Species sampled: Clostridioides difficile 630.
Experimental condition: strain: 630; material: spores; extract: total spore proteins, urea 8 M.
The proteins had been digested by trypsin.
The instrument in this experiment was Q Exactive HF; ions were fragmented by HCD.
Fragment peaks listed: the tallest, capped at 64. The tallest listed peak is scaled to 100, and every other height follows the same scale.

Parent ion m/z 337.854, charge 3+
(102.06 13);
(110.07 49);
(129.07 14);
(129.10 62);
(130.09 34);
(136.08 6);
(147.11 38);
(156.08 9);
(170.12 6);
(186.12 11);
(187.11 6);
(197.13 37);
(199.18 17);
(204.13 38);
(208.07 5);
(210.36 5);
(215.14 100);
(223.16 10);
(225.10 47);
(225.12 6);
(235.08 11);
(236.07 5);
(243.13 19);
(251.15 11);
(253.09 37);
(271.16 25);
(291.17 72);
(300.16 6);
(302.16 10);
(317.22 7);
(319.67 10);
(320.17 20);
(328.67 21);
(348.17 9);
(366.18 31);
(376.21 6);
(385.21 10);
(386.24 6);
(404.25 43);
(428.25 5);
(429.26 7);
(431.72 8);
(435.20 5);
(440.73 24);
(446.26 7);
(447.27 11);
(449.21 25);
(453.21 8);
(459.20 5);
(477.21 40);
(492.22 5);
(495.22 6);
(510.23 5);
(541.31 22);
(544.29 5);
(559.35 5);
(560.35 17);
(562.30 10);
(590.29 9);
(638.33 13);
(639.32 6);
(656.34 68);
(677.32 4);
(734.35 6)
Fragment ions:
y1: 147.11
y2: 204.13
y3: 291.17
y4: 404.25
y5: 541.31
y5(2+): 271.16
y6: 656.34
y6(2+): 328.67
y7(2+): 385.21
b2: 243.13
y1-H2O: 129.10
y1-NH3: 130.09
y2-H2O: 186.12
y2-NH3: 187.11
y4-H2O: 386.24
y6-H2O: 638.33
y6-H2O(2+): 319.67
y7-H2O(2+): 376.21
y8-H2O(2+): 440.73
b2-H2O: 225.12
b5-H2O: 590.29
a2: 215.14
int. HI-CO: 223.16
int. DH-CO: 225.10
int. HI: 251.15
int. DH: 253.09
int. IDH: 366.18
int. DHIS: 453.21
int. EIDH: 495.22
imm E: 102.06
imm H: 110.07
Putative peptide: IEIDHISGK, confident, 99%
Mods: none
Elemental formula: C44H74N12O15
Theoretical neutral mass: 1010.5397 Da
Matched intensity: 71%
Species: Clostridioides difficile
Observed mass: 1010.540 Da
Order taken from the database: I1-E2